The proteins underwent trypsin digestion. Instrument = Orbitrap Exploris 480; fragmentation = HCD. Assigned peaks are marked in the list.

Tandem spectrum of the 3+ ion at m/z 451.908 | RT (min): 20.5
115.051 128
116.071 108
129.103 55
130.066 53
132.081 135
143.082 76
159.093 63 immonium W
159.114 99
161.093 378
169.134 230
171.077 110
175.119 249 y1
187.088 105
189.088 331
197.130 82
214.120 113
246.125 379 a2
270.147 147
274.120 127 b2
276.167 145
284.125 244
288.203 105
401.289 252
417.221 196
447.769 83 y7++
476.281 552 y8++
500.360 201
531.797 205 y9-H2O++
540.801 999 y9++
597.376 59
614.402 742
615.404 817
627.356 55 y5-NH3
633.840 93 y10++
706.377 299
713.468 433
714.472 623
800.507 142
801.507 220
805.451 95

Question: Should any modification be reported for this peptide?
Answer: Modifications to report: none.

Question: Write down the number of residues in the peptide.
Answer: A total of 11 residues.

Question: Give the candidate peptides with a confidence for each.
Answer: SWEGHLEALRR
Certainty: confident, 99%
Probably co-isolated: TSVNVLLR (2+), giving 189.088 [b2], 288.203 [y2], 401.289 [y3], 500.360 [y4], 614.402 [y5], 713.468 [y6], 800.507 [y7]